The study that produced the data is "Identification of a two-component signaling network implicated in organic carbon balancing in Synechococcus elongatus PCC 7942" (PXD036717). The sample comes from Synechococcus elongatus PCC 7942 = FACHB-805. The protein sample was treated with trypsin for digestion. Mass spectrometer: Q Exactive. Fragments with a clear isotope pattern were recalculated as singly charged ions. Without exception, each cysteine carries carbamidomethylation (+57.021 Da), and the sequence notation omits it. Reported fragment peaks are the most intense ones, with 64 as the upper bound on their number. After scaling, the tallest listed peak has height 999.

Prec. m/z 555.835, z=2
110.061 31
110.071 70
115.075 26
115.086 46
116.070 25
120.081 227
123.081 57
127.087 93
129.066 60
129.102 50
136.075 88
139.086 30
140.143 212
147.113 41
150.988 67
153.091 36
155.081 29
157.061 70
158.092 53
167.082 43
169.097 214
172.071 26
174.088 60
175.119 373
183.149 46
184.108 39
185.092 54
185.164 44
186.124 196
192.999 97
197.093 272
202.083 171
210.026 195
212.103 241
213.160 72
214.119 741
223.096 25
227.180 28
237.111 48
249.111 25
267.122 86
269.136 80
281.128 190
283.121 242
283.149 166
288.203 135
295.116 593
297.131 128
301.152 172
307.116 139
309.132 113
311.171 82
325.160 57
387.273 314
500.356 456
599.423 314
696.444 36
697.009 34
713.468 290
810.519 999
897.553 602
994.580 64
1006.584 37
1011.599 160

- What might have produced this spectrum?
  VNSPNVLVLR (high)

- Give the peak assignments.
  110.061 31 ?
110.071 70 ?
115.075 26 ?
115.086 46 ?
116.070 25 ?
120.081 227 ?
123.081 57 ?
127.087 93 ?
129.066 60 ?
129.102 50 ?
136.075 88 ?
139.086 30 ?
140.143 212 ?
147.113 41 ?
150.988 67 ?
153.091 36 ?
155.081 29 ?
157.061 70 ?
158.092 53 y1-NH3+
167.082 43 int(SP-H2O)
169.097 214 ?
172.071 26 ?
174.088 60 int(NS-CO)
175.119 373 y1+
183.149 46 ?
184.108 39 int(PN-CO)
185.092 54 int(SP)
185.164 44 int(VL-CO)
186.124 196 a2+
192.999 97 ?
197.093 272 b2-NH3+
202.083 171 int(NS)
210.026 195 ?
212.103 241 int(PN)
213.160 72 int(VL)
214.119 741 b2+
223.096 25 ?
227.180 28 ?
237.111 48 ?
249.111 25 ?
267.122 86 ?
269.136 80 ?
281.128 190 ?
283.121 242 ?
283.149 166 ?
288.203 135 y2+
295.116 593 ?
297.131 128 ?
301.152 172 b3+
307.116 139 ?
309.132 113 ?
311.171 82 int(PNV)
325.160 57 ?
387.273 314 y3+
500.356 456 y4+
599.423 314 y5+
696.444 36 y6-NH3+
697.009 34 ?
713.468 290 y6+
810.519 999 y7+
897.553 602 y8+
994.580 64 ?
1006.584 37 ?
1011.599 160 y9+

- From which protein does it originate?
  Glucose-6-phosphate 1-dehydrogenase (zwf, P29686), residues 388 to 397.

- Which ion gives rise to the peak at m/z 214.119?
  At m/z 214.119: b2+, corresponding to the first 2 residues (VN), charge 1+.